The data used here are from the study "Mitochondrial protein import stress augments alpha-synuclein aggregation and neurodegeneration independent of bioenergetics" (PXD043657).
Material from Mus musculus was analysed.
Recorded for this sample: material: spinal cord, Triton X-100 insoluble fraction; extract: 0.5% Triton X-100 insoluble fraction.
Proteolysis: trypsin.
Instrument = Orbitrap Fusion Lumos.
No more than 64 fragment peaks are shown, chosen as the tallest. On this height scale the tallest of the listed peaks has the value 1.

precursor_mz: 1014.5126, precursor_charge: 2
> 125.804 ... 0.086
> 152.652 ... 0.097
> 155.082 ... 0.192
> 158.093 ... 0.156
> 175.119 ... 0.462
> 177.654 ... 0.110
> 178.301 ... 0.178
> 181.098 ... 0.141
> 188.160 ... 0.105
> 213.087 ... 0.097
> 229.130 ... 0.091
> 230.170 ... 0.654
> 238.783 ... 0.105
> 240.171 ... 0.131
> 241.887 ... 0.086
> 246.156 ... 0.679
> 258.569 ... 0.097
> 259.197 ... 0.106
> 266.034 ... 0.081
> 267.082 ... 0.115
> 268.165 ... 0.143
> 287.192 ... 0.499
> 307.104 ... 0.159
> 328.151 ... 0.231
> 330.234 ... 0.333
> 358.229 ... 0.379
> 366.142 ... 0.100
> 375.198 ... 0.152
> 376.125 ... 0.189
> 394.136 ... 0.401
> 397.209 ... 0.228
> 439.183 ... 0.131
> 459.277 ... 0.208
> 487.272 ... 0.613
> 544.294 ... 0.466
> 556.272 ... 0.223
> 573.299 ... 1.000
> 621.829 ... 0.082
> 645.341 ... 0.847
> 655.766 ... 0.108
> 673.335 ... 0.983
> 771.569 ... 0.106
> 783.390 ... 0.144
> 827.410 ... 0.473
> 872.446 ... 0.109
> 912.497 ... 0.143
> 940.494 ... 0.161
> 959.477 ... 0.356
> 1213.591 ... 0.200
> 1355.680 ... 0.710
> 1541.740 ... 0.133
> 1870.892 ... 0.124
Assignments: 175.119 y1 +R; 246.156 y2 +A; 375.198 y3 +E; 573.299 y5 +PT; 872.446 y8 +GLE; 959.477 y9 +S; 1355.680 y13; 1541.740 y15 +GE; 287.192 b1 +[TMT6plex]-G; 358.229 b2 +A; 487.272 b3 +E; 544.294 b4 +G; 673.335 b5 +E; 827.410 b7 +PG; 940.494 b8 +I; 1213.591 b11 +ESG; 158.093 y1-NH3; 229.130 y2-NH3; 556.272 y5-NH3; 259.197 a1; 330.234 a2; 459.277 a3; 645.341 a5; 912.497 a8; 155.082 int. PG; 268.165 int. PGI; 328.151 int. EPT; 397.209 int. EPGI; 230.170 whole tag
Rank 1: [TMT6plex]-GAEGEPGIESGLEPTEAR (confidence 0.99)
Modified residues: a TMT 6/10/11-plex tag on the N-terminus | Formula: C82[13C]4H139N22[15N]O33 | Theoretical neutral mass: 2027.0010 Da | Explained intensity: 79% | Backbone bonds with an ion: 14 of 17 | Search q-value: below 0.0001 | Taxon: Mus musculus | Residues whose order the peaks leave open: P6-G7, L12-E13, P14-T15